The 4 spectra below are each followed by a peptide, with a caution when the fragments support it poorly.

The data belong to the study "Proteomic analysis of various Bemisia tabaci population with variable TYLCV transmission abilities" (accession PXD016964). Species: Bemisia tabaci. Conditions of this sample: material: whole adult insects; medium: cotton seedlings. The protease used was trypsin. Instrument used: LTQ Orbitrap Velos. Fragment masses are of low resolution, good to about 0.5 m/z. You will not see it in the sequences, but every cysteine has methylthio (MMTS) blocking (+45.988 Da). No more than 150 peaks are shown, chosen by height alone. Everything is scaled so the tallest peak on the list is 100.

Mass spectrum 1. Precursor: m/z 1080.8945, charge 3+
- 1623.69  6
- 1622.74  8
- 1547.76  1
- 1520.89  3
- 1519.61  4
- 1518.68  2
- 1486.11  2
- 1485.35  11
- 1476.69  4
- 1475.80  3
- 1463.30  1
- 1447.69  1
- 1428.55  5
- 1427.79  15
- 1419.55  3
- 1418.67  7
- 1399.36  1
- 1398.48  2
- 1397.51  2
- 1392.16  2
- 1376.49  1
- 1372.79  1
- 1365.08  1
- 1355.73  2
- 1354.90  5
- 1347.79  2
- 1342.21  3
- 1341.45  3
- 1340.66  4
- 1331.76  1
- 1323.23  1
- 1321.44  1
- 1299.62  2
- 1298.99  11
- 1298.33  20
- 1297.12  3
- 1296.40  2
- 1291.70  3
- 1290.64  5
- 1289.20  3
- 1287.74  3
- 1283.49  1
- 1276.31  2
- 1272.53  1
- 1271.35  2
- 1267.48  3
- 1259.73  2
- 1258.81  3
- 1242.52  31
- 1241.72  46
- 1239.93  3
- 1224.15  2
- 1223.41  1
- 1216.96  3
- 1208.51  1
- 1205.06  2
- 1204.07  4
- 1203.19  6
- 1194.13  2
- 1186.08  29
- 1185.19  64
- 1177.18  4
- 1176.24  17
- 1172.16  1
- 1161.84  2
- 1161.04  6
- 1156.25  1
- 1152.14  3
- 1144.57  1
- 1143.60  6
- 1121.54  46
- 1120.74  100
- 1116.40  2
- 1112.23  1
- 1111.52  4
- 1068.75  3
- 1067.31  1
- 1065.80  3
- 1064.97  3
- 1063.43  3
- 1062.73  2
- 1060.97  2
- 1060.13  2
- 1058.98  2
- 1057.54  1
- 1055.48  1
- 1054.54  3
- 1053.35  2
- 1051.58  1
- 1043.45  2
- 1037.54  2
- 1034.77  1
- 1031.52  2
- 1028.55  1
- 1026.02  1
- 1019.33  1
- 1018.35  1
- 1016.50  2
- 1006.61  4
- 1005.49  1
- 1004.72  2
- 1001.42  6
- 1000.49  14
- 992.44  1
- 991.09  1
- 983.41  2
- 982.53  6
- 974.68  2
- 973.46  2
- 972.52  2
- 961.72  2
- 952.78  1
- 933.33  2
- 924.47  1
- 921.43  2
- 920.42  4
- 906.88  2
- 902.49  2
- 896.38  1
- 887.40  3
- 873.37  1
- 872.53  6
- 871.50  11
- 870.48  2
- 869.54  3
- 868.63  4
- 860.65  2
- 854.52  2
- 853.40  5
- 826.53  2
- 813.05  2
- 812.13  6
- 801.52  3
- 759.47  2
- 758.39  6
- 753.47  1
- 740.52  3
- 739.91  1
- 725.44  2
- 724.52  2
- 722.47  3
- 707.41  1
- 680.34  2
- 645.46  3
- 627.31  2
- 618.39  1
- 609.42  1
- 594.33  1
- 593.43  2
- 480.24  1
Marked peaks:
ion	m/z
b7	758.39
b7 iso1	759.47
y16^2+	812.13
b8	871.50
b8 iso1	872.53
b9-H2O	982.53
b9-H2O iso1	983.41
b9	1000.49
b9 iso1	1001.42
y19^2+	1006.61
y10	1054.54
y10 iso1	1055.48
y21^2+	1120.74
y22-H2O^2+	1176.24
y22^2+	1185.19
y23^2+	1241.72
y24^2+	1298.33
y25^2+	1354.90
y16	1622.74
y16 iso1	1623.69
What it could be:
- AIMESLLLEPMFEIPGSDVLSVHIGEDAVK picked at isotope +1	highly likely

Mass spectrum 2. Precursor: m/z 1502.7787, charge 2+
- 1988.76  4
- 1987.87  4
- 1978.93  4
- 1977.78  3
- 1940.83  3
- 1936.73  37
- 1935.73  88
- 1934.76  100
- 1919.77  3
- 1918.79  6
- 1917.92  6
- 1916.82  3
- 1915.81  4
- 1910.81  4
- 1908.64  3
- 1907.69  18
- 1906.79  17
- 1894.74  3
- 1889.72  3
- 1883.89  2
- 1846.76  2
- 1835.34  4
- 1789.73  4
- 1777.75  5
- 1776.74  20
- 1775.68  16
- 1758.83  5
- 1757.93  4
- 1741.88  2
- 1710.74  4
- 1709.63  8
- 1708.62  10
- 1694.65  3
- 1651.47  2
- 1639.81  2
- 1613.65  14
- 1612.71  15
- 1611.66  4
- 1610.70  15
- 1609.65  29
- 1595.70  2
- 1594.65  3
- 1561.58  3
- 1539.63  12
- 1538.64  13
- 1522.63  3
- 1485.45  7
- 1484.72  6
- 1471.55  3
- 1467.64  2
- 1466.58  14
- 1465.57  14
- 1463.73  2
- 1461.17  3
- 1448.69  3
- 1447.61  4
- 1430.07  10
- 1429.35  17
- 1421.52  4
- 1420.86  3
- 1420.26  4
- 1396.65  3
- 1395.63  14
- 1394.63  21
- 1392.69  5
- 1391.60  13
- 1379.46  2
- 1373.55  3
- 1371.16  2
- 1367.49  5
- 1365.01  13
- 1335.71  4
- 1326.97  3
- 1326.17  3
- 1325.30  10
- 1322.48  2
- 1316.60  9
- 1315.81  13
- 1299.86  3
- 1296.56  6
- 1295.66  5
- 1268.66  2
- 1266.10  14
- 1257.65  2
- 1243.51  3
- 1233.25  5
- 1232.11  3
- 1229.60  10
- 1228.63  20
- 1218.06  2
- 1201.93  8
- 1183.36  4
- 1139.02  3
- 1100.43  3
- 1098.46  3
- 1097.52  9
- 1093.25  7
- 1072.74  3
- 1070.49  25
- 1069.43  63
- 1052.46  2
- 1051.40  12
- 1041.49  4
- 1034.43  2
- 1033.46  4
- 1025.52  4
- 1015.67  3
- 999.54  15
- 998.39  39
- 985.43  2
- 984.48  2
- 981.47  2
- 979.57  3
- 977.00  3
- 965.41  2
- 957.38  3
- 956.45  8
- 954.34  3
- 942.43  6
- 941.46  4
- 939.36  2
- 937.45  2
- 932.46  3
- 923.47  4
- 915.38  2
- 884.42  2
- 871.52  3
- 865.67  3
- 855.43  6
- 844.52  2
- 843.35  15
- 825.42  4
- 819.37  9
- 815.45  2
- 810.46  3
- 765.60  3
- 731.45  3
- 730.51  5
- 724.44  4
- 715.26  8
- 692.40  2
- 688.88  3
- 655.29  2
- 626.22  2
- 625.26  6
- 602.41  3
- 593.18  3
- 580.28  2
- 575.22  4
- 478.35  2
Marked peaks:
ion	m/z
b7	819.37
b8-NH3	939.36
y8	941.46
b8	956.45
b8 iso1	957.38
y9	998.39
y9 iso1	999.54
a9	1041.49
b9-H2O	1051.40
b9	1069.43
b9 iso1	1070.49
y10	1097.52
y10 iso1	1098.46
y11	1228.63
y11 iso1	1229.60
b22^2+	1266.10
b11	1295.66
b23^2+ or y23-H2O^2+	1315.81
y23^2+	1325.30
b24^2+	1365.01
y12-H2O	1373.55
y12	1391.60
y12 iso1	1392.69
b12	1394.63
b12 iso1	1395.63
b25^2+	1429.35
b13-H2O	1447.61
b13	1465.57
b13 iso1	1466.58
y13	1538.64
y13 iso1	1539.63
b14-H2O	1594.65
y14	1609.65
y14 iso1	1610.70
b14	1612.71
b14 iso1	1613.65
y15	1708.62
y15 iso1	1709.63
b15	1775.68
b15 iso1	1776.74
b16-NH3	1889.72
b16	1906.79
b16 iso1	1907.69
y17	1934.76
y17 iso1	1935.73
b17-H2O	1987.87
What it could be:
- ILKGEYDHLPEVAFYMVGPIEEVVQK picked at isotope +1	almost certain

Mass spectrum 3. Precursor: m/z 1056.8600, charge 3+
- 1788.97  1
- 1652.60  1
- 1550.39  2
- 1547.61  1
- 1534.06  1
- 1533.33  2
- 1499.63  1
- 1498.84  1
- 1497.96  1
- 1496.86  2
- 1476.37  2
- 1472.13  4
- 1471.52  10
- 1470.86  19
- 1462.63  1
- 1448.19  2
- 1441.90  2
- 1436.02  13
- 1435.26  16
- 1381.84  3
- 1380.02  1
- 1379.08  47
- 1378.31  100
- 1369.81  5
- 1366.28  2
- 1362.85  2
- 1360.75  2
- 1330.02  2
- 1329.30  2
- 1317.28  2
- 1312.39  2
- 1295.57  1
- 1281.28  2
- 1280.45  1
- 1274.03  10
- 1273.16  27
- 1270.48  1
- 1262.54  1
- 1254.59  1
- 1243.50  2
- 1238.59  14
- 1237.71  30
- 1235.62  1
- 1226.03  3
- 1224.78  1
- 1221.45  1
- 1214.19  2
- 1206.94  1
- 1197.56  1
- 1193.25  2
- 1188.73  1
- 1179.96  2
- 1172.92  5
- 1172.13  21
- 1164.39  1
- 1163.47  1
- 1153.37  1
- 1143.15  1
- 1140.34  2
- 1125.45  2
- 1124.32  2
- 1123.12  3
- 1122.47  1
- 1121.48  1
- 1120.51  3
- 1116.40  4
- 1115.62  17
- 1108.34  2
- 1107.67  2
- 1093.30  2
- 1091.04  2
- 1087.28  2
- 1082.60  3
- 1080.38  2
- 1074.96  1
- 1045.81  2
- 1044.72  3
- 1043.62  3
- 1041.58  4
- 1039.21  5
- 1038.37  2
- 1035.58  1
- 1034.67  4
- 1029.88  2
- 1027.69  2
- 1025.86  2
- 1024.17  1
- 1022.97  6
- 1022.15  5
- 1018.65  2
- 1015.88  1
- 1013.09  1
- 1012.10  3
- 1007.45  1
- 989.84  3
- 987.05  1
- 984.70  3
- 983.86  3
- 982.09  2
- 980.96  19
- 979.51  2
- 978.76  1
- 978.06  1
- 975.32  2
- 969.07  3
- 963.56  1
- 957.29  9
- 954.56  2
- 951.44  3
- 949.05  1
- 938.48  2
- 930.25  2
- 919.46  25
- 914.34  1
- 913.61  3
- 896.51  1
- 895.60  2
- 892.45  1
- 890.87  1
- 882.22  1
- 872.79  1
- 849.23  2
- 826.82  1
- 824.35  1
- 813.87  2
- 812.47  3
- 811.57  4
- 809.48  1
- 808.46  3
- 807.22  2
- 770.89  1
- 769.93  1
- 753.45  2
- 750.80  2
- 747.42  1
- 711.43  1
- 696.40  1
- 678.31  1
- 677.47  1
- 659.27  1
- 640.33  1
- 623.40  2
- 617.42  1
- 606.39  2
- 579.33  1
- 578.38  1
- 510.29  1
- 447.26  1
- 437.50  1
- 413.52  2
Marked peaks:
ion	m/z
b8-NH3	808.46
b8-NH3 iso1	809.48
y7	811.57
y7 iso1	812.47
y25^3+	919.46
y26^3+	957.29
y27^3+	980.96
y18^2+	1022.97
b10-H2O	1034.67
b10-H2O iso1	1035.58
y20^2+	1115.62
y10	1120.51
y10 iso1	1121.48
y21^2+	1172.13
y22^2+	1237.71
y23^2+	1273.16
y25^2+	1378.31
y26^2+	1435.26
y27^2+	1470.86
What it could be:
- NIANPIAMLNASVDMLEHLGHDSHAEVIR picked at isotope +1	about even
- N[Deamidated]IANPIAMLNASVDMLEHLGHDSHAEVIR	less likely
- NIAN[Deamidated]PIAMLNASVDMLEHLGHDSHAEVIR	less likely

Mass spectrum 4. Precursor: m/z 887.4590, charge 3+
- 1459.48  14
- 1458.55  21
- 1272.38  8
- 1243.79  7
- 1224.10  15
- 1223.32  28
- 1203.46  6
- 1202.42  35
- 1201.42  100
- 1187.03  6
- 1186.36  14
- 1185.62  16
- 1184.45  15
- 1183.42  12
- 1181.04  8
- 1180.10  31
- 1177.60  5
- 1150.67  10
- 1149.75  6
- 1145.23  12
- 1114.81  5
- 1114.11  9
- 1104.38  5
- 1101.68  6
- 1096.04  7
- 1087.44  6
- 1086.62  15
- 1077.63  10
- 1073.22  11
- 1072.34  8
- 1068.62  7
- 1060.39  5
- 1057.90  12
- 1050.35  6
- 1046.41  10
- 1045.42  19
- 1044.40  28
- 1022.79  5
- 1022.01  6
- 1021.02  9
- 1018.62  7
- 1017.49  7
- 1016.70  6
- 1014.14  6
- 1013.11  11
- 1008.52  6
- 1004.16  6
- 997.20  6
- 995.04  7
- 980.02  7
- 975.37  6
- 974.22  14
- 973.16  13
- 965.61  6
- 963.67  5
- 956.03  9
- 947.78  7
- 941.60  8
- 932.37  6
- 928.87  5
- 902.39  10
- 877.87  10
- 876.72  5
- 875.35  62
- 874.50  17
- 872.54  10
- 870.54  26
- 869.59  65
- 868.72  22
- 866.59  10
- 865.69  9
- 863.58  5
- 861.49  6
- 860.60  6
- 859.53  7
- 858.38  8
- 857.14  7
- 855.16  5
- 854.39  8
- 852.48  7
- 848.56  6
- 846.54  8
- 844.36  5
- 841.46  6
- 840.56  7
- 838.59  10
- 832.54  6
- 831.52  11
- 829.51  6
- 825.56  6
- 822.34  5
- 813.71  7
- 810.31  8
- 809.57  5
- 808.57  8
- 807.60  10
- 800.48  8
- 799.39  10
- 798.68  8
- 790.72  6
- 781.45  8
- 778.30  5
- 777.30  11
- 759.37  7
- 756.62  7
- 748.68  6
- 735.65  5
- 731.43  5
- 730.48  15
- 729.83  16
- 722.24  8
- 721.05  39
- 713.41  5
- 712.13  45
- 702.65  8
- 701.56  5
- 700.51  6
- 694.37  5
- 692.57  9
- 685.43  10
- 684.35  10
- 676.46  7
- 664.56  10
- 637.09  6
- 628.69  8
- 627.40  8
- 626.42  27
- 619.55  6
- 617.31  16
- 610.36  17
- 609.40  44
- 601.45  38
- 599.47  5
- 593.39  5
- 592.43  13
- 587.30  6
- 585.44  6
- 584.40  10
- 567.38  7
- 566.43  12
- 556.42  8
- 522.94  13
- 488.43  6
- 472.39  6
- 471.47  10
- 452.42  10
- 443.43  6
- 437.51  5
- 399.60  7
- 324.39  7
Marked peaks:
ion	m/z
y11^2+	601.45
y5	617.31
b13-H2O^2+	685.43
b14-H2O^2+	721.05
b14^2+	729.83
y6	730.48
y6 iso1	731.43
b8	829.51
y7	831.52
y7 iso1	832.54
y16^2+	858.38
y8	902.39
y9	1017.49
y19^2+	1021.02
b21-H2O^2+	1077.63
b21^2+ or y10-H2O	1086.62
y10	1104.38
y21^2+	1145.23
b22^2+	1150.67
y11-NH3	1184.45
b11	1185.62
y11	1201.42
y11 iso1	1202.42
What it could be:
- LASVM[Oxidation]TPLDKLTTAPSDATLEQANR picked at isotope +1	almost certain